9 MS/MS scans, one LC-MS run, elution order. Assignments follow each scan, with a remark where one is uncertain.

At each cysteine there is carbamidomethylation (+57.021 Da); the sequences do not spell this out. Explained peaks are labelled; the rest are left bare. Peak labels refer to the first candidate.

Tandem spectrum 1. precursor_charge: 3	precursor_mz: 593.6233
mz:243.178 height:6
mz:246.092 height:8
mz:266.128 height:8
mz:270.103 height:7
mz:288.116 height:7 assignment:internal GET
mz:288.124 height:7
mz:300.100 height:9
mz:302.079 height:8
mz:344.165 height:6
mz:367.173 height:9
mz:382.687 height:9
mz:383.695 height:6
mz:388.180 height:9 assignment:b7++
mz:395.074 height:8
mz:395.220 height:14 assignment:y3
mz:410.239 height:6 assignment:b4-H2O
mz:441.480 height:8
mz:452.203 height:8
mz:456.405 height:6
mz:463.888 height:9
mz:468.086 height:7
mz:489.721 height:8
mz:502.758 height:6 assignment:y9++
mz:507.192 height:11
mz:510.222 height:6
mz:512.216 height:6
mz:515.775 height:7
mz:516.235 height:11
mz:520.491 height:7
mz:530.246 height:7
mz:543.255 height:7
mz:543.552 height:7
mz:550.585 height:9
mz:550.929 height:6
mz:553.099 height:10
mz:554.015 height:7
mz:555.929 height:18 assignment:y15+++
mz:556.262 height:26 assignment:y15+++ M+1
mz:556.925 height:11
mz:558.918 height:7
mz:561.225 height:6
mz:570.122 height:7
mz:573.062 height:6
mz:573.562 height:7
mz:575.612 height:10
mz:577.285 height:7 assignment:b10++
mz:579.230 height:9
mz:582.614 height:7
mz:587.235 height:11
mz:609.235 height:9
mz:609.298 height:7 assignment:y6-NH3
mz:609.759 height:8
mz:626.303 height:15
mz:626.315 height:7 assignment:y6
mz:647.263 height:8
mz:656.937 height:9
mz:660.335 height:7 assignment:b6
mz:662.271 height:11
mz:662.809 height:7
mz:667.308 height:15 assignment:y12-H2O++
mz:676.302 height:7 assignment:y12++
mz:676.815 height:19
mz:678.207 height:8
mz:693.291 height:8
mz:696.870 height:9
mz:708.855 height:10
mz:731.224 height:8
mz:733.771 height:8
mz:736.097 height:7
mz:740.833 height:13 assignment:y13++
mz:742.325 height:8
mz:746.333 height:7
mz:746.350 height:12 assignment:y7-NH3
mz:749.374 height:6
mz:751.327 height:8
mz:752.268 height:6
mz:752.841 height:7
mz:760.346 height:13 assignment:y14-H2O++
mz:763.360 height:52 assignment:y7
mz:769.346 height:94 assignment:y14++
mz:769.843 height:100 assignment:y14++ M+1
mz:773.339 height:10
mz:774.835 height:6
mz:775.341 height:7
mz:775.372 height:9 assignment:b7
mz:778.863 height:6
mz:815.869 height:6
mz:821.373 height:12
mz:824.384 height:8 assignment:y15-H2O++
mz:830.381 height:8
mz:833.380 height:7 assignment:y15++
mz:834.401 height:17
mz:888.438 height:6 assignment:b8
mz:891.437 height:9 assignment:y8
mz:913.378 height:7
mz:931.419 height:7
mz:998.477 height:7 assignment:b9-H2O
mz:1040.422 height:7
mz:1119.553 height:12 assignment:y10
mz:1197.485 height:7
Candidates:
1) LKGETMDLQHGSSFTK | 90%

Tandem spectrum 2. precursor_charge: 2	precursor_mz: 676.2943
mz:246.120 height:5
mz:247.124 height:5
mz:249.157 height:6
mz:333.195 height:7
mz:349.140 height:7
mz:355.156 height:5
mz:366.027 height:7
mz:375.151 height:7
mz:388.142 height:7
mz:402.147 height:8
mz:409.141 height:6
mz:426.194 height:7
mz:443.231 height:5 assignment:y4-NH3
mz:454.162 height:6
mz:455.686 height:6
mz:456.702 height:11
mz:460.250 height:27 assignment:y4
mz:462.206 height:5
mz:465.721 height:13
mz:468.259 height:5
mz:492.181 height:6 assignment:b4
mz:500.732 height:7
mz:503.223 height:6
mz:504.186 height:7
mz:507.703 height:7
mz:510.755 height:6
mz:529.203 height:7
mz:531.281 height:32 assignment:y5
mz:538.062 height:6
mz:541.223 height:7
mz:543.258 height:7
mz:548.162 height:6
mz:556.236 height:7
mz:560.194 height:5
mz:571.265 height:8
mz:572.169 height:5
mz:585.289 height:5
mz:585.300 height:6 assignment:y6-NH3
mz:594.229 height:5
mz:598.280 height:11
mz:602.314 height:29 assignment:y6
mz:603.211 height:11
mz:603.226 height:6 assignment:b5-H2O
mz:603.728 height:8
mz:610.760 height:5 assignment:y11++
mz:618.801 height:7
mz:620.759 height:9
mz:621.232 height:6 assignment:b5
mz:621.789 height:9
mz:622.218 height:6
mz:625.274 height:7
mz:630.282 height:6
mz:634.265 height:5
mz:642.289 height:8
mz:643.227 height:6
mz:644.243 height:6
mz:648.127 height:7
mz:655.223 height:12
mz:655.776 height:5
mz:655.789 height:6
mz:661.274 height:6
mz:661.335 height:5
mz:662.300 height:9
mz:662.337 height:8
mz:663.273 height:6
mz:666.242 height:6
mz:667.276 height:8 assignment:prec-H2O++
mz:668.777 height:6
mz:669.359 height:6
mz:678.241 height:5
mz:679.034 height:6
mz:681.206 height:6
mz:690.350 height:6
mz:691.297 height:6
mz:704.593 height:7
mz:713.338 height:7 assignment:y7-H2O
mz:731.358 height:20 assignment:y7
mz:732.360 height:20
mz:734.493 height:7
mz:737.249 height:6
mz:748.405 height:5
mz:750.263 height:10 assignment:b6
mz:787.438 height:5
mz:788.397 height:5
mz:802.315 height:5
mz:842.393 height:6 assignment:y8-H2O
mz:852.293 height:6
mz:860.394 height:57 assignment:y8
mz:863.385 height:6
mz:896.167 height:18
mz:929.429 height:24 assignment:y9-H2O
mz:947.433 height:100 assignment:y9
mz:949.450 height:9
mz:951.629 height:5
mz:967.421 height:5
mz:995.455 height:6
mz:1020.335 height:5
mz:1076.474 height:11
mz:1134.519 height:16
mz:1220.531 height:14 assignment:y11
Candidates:
1) MSWSEEAAQNAK | 99%

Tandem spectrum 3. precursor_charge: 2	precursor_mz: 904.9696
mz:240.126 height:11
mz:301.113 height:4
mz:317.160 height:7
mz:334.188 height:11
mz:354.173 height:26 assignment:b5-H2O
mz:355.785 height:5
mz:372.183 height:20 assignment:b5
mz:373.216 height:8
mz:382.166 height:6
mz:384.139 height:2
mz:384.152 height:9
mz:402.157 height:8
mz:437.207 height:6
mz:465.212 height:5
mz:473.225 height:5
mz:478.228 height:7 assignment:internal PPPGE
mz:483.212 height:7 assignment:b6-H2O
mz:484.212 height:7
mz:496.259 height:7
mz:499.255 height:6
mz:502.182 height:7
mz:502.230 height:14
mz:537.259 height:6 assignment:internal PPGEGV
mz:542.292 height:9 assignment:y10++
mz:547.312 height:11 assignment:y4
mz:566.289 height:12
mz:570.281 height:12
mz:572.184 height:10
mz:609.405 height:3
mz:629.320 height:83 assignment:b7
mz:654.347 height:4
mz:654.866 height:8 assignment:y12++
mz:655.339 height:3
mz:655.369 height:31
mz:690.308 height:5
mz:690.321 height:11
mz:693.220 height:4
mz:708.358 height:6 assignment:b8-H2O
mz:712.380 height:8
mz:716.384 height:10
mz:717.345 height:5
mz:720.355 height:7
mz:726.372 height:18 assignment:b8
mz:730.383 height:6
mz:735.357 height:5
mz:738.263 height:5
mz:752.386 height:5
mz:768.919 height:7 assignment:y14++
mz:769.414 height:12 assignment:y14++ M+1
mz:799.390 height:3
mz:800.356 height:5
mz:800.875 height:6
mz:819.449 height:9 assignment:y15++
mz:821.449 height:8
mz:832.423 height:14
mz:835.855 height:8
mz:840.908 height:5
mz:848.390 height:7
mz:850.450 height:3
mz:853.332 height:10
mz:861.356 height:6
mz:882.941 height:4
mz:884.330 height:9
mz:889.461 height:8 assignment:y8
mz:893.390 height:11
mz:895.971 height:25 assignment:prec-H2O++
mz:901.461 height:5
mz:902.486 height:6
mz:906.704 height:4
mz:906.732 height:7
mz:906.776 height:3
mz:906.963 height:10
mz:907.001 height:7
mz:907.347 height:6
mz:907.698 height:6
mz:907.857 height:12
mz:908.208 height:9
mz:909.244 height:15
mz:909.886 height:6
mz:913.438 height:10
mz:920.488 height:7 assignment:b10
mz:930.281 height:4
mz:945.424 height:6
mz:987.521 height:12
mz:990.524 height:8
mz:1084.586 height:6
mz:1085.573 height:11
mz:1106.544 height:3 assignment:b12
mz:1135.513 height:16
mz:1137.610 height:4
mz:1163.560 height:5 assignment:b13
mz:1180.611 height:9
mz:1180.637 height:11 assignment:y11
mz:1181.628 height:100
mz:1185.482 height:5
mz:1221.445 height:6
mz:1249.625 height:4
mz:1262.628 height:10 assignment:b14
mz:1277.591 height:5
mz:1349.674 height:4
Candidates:
1) GGGTVEKPPPGEGVTLWK | 99%

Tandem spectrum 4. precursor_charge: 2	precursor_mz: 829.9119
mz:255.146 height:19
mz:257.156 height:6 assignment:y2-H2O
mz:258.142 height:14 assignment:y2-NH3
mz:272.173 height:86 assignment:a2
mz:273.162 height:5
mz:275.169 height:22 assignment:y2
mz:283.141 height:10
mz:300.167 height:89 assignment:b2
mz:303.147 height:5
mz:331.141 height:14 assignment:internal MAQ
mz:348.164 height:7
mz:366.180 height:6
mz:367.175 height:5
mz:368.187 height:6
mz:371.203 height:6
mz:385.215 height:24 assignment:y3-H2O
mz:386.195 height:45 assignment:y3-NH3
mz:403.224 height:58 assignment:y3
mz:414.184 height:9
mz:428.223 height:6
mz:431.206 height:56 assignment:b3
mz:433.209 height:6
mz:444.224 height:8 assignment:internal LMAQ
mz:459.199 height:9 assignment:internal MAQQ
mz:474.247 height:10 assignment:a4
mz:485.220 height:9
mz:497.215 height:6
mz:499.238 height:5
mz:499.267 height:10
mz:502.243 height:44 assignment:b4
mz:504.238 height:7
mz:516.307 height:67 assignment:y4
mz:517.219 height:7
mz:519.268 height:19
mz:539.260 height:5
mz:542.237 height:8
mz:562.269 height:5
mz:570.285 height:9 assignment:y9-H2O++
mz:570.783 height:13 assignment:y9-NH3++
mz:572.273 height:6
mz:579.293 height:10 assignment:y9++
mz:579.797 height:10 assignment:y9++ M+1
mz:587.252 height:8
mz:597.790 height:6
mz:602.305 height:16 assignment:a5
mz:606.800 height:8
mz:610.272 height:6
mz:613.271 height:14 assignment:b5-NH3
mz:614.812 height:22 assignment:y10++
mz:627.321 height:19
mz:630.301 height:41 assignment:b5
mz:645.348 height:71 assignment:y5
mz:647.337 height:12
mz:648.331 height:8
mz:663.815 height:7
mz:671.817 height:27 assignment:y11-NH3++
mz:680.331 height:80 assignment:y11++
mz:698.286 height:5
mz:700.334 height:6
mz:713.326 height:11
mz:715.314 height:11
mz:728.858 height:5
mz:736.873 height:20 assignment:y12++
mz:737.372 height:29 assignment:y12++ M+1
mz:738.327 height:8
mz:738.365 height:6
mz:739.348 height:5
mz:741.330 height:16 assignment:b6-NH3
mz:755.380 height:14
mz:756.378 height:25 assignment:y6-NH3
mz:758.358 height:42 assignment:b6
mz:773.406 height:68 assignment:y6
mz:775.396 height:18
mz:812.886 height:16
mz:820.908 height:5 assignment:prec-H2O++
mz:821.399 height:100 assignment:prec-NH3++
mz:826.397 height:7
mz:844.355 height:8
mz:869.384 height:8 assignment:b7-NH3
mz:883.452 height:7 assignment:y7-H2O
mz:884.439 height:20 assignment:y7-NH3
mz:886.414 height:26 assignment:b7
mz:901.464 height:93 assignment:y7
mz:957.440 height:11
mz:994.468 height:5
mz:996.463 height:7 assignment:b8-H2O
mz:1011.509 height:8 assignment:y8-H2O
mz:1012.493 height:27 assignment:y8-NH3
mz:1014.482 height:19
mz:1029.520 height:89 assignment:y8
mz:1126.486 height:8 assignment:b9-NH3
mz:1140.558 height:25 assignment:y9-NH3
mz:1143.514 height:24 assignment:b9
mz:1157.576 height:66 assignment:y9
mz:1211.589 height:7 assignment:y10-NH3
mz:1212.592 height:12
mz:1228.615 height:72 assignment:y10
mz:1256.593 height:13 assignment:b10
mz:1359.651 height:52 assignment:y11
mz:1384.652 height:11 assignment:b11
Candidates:
1) WLMAQQQQELQQK | 99%

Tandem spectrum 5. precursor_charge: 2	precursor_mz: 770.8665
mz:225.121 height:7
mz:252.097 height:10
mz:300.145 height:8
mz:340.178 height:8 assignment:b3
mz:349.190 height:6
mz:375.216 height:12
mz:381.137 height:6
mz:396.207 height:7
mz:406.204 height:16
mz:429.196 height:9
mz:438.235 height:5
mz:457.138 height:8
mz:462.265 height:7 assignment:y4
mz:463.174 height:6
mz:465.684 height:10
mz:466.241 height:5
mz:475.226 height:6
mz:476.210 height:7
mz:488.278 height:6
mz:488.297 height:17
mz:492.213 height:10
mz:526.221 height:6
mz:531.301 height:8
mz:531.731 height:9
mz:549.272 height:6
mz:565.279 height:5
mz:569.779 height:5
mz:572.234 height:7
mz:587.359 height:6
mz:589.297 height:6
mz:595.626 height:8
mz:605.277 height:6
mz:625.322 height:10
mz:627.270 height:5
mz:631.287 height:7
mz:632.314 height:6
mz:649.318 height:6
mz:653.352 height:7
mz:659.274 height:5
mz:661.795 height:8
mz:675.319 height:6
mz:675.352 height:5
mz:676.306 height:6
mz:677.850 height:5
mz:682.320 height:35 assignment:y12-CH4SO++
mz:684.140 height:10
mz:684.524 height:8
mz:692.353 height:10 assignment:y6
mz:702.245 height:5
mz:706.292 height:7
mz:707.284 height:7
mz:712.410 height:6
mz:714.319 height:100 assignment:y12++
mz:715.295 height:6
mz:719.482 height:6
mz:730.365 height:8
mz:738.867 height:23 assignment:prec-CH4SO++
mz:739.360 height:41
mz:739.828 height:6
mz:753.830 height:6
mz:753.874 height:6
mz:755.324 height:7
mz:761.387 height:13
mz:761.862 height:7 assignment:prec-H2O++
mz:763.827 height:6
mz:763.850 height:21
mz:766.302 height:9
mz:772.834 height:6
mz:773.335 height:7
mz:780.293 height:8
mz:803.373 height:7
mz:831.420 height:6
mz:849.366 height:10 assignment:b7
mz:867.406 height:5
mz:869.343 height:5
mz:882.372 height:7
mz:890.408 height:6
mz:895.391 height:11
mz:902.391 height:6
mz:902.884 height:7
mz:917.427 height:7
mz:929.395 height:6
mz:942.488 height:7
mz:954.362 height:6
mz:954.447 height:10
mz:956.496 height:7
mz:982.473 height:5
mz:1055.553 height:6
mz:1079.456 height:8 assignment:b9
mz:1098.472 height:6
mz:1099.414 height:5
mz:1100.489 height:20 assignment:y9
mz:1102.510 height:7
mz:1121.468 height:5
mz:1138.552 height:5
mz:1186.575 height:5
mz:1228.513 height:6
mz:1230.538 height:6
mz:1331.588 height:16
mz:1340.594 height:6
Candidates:
1) IPETFNM(ox)TEIMAK | 90%

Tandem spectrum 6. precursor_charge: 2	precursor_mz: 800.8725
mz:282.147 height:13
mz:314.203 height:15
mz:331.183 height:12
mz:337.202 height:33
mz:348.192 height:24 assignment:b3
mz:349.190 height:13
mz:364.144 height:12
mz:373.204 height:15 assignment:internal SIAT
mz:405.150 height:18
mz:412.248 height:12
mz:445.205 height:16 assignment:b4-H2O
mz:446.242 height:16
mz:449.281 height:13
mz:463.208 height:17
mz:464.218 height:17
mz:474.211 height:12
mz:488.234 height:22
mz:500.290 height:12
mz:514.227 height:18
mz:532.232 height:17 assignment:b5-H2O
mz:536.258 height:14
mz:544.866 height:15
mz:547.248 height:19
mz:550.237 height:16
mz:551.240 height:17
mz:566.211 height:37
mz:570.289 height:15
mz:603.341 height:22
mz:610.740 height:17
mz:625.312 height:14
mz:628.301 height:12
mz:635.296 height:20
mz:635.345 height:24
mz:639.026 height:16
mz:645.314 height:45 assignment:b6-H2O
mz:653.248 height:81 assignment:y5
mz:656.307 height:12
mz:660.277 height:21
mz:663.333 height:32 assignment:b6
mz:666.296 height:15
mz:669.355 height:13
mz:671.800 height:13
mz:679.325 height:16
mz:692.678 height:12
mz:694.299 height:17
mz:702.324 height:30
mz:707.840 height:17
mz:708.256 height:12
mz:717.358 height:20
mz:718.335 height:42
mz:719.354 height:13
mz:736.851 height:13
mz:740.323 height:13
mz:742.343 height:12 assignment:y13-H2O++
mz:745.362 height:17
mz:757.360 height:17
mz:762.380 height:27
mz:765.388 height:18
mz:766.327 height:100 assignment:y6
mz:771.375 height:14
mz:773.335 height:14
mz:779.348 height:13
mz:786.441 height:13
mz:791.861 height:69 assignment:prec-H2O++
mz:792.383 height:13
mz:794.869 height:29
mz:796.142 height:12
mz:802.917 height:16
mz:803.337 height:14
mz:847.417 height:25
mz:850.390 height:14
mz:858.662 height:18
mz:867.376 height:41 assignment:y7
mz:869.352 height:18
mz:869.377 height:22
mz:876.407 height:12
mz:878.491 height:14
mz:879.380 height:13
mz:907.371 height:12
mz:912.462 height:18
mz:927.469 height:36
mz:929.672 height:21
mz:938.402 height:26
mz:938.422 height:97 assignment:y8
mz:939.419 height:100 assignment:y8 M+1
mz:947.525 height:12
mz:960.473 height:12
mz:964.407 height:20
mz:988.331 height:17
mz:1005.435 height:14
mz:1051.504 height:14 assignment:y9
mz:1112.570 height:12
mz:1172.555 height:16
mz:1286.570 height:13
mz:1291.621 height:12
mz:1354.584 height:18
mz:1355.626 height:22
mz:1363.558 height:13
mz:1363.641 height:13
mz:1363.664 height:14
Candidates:
1) VFTDSIATLSDEM(ox)R | 90%

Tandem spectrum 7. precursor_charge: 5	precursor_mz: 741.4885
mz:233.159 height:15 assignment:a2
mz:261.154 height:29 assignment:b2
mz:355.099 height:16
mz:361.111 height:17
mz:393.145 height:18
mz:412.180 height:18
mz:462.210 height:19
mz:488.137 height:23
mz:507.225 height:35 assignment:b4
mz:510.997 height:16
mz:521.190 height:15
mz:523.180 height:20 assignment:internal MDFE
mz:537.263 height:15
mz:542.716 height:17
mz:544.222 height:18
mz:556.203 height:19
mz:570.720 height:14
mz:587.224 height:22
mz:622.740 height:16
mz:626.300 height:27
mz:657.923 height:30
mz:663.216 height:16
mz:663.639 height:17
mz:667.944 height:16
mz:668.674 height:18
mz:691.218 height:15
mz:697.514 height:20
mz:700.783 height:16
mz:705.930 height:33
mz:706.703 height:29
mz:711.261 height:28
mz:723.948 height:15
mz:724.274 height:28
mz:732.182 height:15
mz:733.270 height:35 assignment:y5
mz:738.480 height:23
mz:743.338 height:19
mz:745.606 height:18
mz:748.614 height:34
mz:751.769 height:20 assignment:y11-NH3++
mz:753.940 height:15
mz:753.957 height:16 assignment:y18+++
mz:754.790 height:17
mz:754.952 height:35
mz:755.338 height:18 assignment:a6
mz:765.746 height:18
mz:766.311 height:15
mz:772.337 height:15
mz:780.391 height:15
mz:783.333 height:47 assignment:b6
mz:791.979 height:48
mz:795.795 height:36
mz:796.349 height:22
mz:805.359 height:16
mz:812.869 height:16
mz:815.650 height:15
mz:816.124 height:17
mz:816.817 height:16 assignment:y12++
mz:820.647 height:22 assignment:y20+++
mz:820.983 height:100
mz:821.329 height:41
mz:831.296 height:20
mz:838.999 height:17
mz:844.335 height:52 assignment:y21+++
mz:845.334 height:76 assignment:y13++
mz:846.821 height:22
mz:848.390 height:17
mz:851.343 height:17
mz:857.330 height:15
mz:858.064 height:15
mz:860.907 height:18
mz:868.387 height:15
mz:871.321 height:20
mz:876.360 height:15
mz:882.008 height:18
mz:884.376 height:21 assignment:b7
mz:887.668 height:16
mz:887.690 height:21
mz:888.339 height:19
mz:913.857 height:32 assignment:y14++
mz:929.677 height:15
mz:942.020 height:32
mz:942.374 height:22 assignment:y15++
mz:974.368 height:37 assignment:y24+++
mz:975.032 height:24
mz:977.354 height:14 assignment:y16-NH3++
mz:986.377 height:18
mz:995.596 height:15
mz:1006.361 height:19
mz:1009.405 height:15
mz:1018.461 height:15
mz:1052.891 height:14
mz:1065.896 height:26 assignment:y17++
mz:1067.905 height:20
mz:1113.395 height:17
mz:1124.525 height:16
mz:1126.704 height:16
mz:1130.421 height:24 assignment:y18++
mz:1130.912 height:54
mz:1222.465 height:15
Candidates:
1) FLMDFETCEASIECSGHGICNNFNHCHCEK | 90%

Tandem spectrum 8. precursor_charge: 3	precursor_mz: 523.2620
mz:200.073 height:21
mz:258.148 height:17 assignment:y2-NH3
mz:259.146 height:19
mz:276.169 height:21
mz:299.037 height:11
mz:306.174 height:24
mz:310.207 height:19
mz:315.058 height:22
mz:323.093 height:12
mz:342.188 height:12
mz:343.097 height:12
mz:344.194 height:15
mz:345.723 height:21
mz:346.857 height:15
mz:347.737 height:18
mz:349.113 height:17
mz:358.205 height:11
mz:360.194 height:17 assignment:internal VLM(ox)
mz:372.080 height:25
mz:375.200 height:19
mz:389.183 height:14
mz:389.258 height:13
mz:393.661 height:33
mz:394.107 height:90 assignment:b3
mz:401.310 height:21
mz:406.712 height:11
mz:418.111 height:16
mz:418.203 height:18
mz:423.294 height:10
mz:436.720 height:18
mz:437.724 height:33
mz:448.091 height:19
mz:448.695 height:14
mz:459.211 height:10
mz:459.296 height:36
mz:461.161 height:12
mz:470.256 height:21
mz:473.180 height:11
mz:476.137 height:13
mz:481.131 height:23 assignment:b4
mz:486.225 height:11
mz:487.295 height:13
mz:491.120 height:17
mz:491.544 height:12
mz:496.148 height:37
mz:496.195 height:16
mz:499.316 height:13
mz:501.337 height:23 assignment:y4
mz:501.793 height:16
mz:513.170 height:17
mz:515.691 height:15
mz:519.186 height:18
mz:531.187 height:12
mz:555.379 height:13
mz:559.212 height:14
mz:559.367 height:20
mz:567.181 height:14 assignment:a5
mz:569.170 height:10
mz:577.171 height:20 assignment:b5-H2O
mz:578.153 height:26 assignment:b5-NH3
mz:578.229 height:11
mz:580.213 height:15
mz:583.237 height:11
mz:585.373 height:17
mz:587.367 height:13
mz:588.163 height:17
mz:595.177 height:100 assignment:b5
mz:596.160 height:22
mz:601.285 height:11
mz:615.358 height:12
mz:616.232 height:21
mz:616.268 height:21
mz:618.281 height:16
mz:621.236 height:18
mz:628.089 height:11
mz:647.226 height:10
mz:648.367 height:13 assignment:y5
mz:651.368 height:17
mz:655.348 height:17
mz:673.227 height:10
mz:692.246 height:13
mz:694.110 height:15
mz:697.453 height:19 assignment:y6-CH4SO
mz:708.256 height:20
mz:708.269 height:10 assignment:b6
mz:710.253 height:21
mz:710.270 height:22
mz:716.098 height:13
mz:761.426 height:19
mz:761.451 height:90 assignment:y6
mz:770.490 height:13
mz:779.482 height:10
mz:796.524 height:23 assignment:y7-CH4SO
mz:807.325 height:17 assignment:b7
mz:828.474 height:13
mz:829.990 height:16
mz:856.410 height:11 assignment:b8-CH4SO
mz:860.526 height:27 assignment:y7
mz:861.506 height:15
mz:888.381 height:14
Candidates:
1) M(ox)DMSNIVLM(ox)LIQK | 60%
2) MDM(ox)SNIVLM(ox)LIQK | 40%

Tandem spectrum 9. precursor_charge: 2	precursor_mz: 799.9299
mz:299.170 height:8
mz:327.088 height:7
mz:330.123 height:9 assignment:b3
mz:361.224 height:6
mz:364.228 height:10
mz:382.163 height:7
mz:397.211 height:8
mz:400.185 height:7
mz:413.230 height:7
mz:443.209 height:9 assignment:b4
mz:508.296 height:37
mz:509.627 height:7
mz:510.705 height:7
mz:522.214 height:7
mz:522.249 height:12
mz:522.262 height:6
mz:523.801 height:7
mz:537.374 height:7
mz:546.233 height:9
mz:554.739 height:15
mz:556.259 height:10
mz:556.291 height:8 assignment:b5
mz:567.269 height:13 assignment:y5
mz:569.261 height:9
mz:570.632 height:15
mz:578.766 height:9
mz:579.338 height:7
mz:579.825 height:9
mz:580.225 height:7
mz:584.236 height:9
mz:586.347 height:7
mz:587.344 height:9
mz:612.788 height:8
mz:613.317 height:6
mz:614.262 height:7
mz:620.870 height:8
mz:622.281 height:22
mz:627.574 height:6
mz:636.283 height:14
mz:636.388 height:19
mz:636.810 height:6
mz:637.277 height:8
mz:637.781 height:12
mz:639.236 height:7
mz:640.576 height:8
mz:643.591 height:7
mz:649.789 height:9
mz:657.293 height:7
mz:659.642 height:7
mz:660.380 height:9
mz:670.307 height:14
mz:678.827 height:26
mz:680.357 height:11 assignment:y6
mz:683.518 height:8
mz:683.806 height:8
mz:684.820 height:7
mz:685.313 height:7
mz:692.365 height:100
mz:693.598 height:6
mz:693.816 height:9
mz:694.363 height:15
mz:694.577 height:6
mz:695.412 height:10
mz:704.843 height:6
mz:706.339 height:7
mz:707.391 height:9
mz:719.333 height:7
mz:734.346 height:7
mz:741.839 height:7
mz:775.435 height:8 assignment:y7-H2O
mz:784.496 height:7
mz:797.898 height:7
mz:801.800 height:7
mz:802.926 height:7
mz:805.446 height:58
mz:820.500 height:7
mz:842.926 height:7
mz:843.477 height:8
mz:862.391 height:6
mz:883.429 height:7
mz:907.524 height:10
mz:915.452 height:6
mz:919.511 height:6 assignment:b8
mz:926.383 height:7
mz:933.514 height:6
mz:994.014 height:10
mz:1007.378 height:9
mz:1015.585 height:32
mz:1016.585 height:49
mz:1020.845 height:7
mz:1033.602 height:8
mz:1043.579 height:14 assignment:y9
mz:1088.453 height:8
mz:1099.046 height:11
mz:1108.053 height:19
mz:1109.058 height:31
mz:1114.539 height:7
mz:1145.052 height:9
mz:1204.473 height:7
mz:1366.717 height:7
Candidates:
1) AEELIHLIIGEFSK | 90%
Likely co-fragmented peptide: IANDNSLNHEYLPILGLAEFR/3 at m/z 800.41, with b3 = 299.17, y4 = 522.26, y6 = 692.37, y7 = 805.45, y9 = 1015.59

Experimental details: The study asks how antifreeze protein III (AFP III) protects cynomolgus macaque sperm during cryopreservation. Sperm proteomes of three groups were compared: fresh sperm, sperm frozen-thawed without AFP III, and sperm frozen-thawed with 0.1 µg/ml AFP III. Sample details: organism: Macaca fascicularis; material: sperm. Digested with trypsin. Mass spectrometer used: timsTOF Pro.